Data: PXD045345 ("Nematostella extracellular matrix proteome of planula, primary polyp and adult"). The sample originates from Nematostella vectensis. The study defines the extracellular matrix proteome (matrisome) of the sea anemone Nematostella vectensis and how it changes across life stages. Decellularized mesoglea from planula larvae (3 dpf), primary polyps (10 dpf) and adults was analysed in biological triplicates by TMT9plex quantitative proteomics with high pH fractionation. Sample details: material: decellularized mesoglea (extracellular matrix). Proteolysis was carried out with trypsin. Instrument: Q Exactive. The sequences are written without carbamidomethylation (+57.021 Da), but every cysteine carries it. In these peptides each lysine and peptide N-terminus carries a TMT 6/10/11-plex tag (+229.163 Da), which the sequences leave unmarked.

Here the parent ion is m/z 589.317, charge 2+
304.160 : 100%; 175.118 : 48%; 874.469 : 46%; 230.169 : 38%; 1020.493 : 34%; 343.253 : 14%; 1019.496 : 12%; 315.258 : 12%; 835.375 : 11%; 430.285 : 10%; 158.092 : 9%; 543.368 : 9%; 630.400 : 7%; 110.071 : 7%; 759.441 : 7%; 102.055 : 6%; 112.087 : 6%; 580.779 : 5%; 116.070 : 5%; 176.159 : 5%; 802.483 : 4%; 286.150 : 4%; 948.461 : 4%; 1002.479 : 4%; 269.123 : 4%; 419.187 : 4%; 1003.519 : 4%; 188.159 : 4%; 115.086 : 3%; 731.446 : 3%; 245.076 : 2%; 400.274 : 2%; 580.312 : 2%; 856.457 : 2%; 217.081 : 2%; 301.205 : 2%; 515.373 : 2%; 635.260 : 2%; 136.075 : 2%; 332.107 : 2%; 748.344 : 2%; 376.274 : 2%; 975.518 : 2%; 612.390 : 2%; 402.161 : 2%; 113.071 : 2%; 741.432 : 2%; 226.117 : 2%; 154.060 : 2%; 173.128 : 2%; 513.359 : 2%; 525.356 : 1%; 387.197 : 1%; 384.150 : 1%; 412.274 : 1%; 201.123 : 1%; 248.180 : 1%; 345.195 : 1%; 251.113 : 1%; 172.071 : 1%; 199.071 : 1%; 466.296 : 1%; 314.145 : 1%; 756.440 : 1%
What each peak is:
mz,ion
175.118,y1 +R
304.160,y2 +E
419.187,y3 +D
635.260,y5 +SE
748.344,y6 +L
835.375,y7 +S
343.253,b1 +I
430.285,b2 +S
543.368,b3 +L
630.400,b4 +S
759.441,b5 +E
874.469,b6 +D
1003.519,b7 +E
158.092,y1-17
286.150,y2-18
402.161,y3-17
412.274,b2-18
525.356,b3-18
612.390,b4-18
741.432,b5-18
856.457,b6-18
315.258,a1
515.373,a3
731.446,a5
975.518,a7
580.312,precursor-18(2+)
173.128,int. SL-28
199.071,int. SE-18
201.123,int. SL
217.081,int. SE
245.076,int. ED
332.107,int. SED
102.055,Imm-E
112.087,Imm-R-17
230.169,intact tag
Interpretation: ISLSEDER, probability 99%
Modifications: only the fixed ones
Molecular formula: C46[13C]4H85N12[15N]O19
Calculated mass: 1176.6189 Da
Intensity explained: 76%
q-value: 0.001
Protein: AAA+ ATPase domain-containing protein (NEMVEDRAFT_v1g244806, A7SF03)
Species: Nematostella vectensis
Observed mass: 1176.619 Da
Order taken from the database: none